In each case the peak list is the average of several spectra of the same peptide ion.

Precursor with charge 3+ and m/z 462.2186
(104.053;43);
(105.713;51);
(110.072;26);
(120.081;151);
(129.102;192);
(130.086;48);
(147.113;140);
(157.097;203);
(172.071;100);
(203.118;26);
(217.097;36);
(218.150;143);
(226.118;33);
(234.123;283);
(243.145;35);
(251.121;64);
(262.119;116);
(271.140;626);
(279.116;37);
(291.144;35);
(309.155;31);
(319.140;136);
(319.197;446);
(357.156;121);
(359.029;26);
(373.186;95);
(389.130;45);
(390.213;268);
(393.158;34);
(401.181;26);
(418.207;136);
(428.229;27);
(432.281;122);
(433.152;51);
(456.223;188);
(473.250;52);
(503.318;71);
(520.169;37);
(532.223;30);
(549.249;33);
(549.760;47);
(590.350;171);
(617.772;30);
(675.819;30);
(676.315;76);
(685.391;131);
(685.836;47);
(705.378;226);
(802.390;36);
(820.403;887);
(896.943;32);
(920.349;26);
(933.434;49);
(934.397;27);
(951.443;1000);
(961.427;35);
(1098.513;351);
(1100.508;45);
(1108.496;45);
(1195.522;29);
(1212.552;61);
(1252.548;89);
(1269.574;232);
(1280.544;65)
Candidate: VGNFM[Oxidation]DDSAITAK [0.99]
Mods: oxidation on M5
Bond coverage: 11 of 12
Source protein: Osmotically-inducible protein Y (osmY, P0AFH8)
Location: 50-62
Species: Escherichia coli
Fragment assignments: 147.113 is y1 +K, 218.150 is y2 +A, 319.197 is y3 +T, 432.281 is y4 +I, 503.318 is y5 +A, 590.350 is y6 +S, 705.378 is y7 +D, 820.403 is y8 +D, 157.097 is b2 +VG, 271.140 is b3 +N, 418.207 is b4 +F, 130.086 is y1-NH3, 802.390 is y8-H2O, 549.249 is y10-NH3++, 401.181 is b4-NH3, 129.102 is a2, 243.145 is a3, 390.213 is a4, 172.071 is int. GN, 234.123 is int. NF-CO, 262.119 is int. NF, 319.140 is int. GNF, 389.130 is int. DDSA, 104.053 is imm. M, 120.081 is imm. F

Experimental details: Species sampled: Escherichia coli. The spectra were recorded with HCD fragmentation.